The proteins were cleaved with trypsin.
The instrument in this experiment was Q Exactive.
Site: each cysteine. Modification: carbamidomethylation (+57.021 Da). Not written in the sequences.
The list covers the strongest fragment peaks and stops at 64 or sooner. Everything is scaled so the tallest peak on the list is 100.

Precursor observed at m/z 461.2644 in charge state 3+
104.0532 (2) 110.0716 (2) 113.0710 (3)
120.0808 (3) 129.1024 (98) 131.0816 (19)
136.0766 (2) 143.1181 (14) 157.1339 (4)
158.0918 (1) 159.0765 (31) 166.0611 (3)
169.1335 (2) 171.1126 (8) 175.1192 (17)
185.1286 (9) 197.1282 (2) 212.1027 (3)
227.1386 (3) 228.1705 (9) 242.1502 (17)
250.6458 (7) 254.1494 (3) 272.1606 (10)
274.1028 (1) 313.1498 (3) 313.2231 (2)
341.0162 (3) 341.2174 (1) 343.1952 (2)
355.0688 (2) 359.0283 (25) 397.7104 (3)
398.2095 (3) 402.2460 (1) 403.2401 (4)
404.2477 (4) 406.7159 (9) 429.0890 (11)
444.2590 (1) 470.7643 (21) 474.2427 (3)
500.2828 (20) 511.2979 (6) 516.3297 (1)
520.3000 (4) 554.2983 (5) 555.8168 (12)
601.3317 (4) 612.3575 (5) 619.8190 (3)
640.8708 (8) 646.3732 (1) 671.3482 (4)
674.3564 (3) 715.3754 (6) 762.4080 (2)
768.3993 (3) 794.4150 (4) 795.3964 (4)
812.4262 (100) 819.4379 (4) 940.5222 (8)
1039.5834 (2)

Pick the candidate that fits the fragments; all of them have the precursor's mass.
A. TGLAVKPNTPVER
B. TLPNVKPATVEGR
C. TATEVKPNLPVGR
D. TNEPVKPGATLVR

TGLAVKPNTPVER (A). Matched b and y ions by option: 17 for A, 3 for B, 2 for C and 2 for D.

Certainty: 99%
Peak labels:
131.0816	a(2)+
143.1181	internal GL-CO
157.1339	internal LA-CO
158.0918	y(1)-NH3+
159.0765	b(2)+
169.1335	internal PV-CO
171.1126	internal GL
175.1192	y(1)+
185.1286	internal LA
197.1282	internal PV
212.1027	internal PN
228.1705	internal VK
242.1502	internal GLA
250.6458	y(4)++
254.1494	b(3)-H2O+
272.1606	b(3)+
313.1498	internal PNT
341.2174	internal GLAV
343.1952	b(4)+
397.7104	y(7)-H2O++
406.7159	y(7)++
470.7643	y(8)++
500.2828	y(4)+
511.2979	y(9)-H2O++
520.3000	y(9)++
555.8168	y(10)++
601.3317	y(5)+
612.3575	y(11)++
640.8708	y(12)++
715.3754	y(6)+
794.4150	y(7)-H2O+
795.3964	y(7)-NH3+
812.4262	y(7)+
940.5222	y(8)+
1039.5834	y(9)+